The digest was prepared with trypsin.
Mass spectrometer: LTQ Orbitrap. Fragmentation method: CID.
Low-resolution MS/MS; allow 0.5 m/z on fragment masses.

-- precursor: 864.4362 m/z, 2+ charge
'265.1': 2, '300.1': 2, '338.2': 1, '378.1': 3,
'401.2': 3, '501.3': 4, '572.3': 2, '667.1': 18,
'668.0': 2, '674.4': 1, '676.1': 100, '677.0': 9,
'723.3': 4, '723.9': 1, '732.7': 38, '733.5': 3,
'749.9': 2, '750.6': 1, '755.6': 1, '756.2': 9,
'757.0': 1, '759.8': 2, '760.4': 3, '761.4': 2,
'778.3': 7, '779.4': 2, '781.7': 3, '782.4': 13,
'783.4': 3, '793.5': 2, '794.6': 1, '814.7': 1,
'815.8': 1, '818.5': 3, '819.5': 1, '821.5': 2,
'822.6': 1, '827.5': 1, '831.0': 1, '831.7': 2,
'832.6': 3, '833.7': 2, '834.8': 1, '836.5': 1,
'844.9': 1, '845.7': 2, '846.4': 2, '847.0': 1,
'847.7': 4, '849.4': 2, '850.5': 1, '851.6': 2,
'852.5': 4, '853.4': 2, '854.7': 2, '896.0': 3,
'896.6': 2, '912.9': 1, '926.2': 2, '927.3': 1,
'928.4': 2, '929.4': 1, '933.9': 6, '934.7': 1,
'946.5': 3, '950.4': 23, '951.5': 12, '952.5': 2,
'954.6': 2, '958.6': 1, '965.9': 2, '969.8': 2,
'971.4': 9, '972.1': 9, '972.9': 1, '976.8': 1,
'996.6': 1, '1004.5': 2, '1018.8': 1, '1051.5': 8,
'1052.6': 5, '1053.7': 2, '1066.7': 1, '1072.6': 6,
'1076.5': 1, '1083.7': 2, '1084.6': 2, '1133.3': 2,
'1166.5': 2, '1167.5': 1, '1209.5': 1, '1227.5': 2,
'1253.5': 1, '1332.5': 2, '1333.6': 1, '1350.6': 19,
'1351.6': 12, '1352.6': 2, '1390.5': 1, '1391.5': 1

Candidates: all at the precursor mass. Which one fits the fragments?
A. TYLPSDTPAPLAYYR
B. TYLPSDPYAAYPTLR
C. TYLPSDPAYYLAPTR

Result: A, TYLPSDTPAPLAYYR. Matched fragment ions of the b and y series: 19 for A, 10 for B and 11 for C.

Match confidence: 0.99
Assigned peaks:
ion	m/z
y3	501.3
y6	782.4
y8	950.4
y9	1051.5
y10	1166.5
y12	1350.6
y12++	676.1
y13++	732.7
b3	378.1
b7	778.3
b9	946.5
b7-H2O	760.4
y12-H2O++ or y5-H2O	667.1
b7-H2O M+1	761.4
b7 M+1	779.4
y6 M+1	783.4
y8 M+1	951.5
y9 M+1	1052.6
y10 M+1	1167.5
y12 M+1	1351.6